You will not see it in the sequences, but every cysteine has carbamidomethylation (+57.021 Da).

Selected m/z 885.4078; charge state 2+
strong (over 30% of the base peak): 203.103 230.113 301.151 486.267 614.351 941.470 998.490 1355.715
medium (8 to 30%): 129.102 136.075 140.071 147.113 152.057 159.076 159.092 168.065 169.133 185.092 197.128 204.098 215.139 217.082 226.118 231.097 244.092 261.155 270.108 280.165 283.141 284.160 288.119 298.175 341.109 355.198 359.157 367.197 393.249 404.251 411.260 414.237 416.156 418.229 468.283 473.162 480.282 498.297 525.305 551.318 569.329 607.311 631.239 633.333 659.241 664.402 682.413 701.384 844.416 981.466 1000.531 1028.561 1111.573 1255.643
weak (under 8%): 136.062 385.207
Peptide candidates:
* DQNDWIGPPNNN[+0.9840]GVTK (favoured, 75%)
* DQNDWIGPPNN[+0.9840]NGVTK (outside chance, 10%)
* DQNDWIGPPN[+0.9840]NNGVTK (outside chance, 10%)
The site of the modification is ambiguous.
Peak identities, assuming the first: 129.102 y1-H2O, 147.113 y1, 159.092 imm(W), 244.092 b2, 341.109 b3-NH3, 404.251 y4, 416.156 internal NDW, 473.162 b4, 659.241 b5, 844.416 y8, 941.470 y9, 981.466 y10-NH3, 998.490 y10, 1111.573 y11

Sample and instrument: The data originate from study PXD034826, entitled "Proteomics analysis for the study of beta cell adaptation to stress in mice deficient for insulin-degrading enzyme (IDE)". The sample derives from Mus musculus. Experimental condition: strain: NOD; material: pancreatic islets. Cleaved with trypsin. The mass spectrometer was timsTOF. The software merged each recognised isotope cluster into one peak at charge 1.